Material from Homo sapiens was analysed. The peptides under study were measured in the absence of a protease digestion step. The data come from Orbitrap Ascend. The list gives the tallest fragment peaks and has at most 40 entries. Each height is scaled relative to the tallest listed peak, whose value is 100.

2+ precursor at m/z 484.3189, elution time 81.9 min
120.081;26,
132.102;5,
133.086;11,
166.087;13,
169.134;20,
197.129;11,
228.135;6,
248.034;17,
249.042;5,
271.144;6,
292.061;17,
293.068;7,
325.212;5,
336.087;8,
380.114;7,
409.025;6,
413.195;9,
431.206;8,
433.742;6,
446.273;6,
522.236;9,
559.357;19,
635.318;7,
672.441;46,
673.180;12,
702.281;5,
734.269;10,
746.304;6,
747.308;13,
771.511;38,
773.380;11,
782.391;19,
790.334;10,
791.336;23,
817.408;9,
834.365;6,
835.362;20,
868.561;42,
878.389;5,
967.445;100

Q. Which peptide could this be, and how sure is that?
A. VPVIISRAL, secure

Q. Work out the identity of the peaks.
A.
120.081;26 ?,
132.102;5 y1,
133.086;11 ?,
166.087;13 ?,
169.134;20 a2,
197.129;11 b2,
228.135;6 ?,
248.034;17 ?,
249.042;5 ?,
271.144;6 ?,
292.061;17 ?,
293.068;7 ?,
325.212;5 ?,
336.087;8 ?,
380.114;7 ?,
409.025;6 ?,
413.195;9 ?,
431.206;8 ?,
433.742;6 ?,
446.273;6 y4,
522.236;9 ?,
559.357;19 y5,
635.318;7 ?,
672.441;46 y6,
673.180;12 ?,
702.281;5 ?,
734.269;10 ?,
746.304;6 ?,
747.308;13 ?,
771.511;38 y7,
773.380;11 ?,
782.391;19 ?,
790.334;10 ?,
791.336;23 ?,
817.408;9 ?,
834.365;6 ?,
835.362;20 ?,
868.561;42 y8,
878.389;5 ?,
967.445;100 ?

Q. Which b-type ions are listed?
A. b2.

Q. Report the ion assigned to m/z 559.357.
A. The peak at m/z 559.357 is y5: the last 5 residues (ISRAL), charge 1+.

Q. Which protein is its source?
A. Dr1-associated corepressor (DRAP1, Q14919), residues 34 to 42.

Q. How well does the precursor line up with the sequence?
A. With a calculated m/z of 484.3186, the error comes to +0.7 ppm.